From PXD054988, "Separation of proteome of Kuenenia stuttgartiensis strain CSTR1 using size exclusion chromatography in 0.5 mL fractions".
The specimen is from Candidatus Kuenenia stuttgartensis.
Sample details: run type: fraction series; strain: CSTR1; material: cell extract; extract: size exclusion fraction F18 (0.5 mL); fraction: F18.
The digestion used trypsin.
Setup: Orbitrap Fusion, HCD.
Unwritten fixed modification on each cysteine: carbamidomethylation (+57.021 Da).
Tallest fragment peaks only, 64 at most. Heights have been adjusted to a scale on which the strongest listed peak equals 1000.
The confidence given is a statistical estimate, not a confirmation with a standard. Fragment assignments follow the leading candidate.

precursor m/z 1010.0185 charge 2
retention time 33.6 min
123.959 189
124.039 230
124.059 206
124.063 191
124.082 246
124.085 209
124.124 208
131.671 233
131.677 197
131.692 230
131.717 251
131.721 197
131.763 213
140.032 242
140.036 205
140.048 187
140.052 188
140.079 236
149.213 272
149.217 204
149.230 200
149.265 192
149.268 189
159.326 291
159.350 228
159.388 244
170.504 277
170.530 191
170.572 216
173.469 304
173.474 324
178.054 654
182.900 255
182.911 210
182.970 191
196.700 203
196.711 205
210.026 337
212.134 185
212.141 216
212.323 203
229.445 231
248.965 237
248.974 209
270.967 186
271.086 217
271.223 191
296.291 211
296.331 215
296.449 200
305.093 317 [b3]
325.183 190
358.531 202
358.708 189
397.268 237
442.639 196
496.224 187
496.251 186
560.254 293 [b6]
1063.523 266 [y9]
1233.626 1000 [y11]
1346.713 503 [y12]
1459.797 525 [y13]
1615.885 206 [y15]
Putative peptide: SGCVGVLIGIESIEEESLK
Certainty: probable, 90%
Mods: only the fixed ones
Elemental formula: C86H147N21O32S
Mass error: -0.9 ppm
Intensity explained: 19%
Backbone bonds with an ion: 6 of 18
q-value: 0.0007
Precursor neutral mass: 2018.022 Da
Order not fixed by the main ion series: S1-C3, G5-V6, G9-I10, E11-K19